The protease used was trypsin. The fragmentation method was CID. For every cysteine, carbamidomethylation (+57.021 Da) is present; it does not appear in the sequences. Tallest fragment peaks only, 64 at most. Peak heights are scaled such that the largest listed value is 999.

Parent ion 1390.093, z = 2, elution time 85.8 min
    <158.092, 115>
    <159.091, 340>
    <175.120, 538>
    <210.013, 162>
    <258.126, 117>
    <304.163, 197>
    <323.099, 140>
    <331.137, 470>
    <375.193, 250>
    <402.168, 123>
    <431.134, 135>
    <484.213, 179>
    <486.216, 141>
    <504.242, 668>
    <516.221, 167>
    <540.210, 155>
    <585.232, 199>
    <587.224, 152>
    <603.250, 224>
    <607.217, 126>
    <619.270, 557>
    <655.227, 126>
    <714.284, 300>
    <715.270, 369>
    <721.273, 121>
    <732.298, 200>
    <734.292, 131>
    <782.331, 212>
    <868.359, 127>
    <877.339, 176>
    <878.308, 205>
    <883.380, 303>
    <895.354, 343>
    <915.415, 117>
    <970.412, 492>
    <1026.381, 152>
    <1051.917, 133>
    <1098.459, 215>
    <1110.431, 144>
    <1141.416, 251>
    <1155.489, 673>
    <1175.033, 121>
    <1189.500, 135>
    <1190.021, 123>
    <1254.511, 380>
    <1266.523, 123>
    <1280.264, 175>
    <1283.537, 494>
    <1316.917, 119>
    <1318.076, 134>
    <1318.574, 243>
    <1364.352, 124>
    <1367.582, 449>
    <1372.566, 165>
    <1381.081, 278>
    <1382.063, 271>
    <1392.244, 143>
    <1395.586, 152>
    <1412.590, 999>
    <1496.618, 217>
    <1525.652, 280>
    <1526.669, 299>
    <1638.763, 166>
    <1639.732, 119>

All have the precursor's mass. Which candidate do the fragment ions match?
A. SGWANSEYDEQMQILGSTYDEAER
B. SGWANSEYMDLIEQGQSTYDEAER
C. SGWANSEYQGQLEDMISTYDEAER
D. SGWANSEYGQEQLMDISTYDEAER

Candidate B, SGWANSEYMDLIEQGQSTYDEAER. Matches (b and y ions) = 15 for A, 26 for B, 15 for C and 15 for D.

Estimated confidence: 99%
What each peak is: {"y1-NH3+": 158.092, "imm. W": 159.091, "y1+": 175.120, "y2+": 304.163, "b3+": 331.137, "y3+": 375.193, "y4+": 504.242, "b5+": 516.221, "b6-H2O+": 585.232, "b6+": 603.250, "y5+": 619.270, "b7-H2O+": 714.284, "b7-NH3+": 715.270, "b7+": 732.298, "y6+": 782.331, "b8-H2O+": 877.339, "y7+": 883.380, "b8+": 895.354, "y8+": 970.412, "b9+": 1026.381, "y9+": 1098.459, "b10+": 1141.416, "y10+": 1155.489, "y20++": 1189.500, "b11+": 1254.511, "y11-NH3+": 1266.523, "y11+": 1283.537, "y22++": 1318.076, "y22++ iso1": 1318.574, "b12+": 1367.582, "p-H2O++": 1381.081, "y12-NH3+": 1395.586, "y12+": 1412.590, "b13+": 1496.618, "y13+": 1525.652, "y13+ iso1": 1526.669, "y14+": 1638.763}